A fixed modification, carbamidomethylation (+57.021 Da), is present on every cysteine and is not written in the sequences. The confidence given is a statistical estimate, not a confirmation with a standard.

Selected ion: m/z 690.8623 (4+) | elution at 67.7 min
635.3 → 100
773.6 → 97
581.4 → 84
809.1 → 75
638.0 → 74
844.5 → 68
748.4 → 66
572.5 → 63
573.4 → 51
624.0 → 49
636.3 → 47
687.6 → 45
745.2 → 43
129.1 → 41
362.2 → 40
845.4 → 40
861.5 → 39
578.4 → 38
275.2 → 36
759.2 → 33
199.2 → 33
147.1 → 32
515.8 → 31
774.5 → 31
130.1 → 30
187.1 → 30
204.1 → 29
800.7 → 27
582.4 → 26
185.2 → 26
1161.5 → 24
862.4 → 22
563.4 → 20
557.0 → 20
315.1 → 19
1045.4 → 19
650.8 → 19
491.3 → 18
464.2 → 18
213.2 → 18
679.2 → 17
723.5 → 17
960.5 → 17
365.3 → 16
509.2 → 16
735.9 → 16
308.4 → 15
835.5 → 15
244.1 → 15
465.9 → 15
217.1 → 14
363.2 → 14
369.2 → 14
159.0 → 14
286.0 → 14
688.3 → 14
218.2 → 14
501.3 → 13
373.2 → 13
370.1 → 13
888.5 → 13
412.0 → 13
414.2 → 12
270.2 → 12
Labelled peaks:
y1+	147.1
y2+	204.1
y3+	275.2
y4+	362.2
y5+	491.3
y6+	578.4
y7+	635.3
y8+	748.4
y9+	861.5
y10+	960.5
b3+	365.3
b4+	464.2
b9++	465.9
b10++	509.2
b12+	1161.5
b12++	581.4
b13++	638.0
b14++	687.6
b15++	745.2
b16++	773.6
b17++	809.1
b18++	844.5
b18+++	563.4
y1-H2O+	129.1
b18-H2O++	835.5
y17++ or b25+++	800.7
y4+ iso1	363.2
y7+ iso1	636.3
y9+ iso1	862.4
Best hit: INHVHTGGNSSGIVDGAALVLIGSESAGK - near certain, 99%
Formula: C117H194N36O41; Calculated mass: 2759.4202 Da; Mass error: -0.0 ppm; Cleavages seen: 21 of 28; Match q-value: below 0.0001; Protein: Acetyl-CoA acetyltransferase (MSMEG_5721, A0R466); Protein positions: 248-276; Protein's organism: Mycolicibacterium smegmatis; Residues the ladder does not order: I1-H3, H5-N9, S11-G12

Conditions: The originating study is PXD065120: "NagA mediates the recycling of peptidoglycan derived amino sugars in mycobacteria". Material from Mycolicibacterium smegmatis was analysed. Conditions of this sample: material: whole cells; medium: Middlebrook 7H9; time: mid-exponential phase (OD600 0.8); genotype: nagA deletion mutant. Digest: trypsin. For these measurements the instrument was Orbitrap Fusion. The fragment scans are low resolution (about ±0.5 m/z).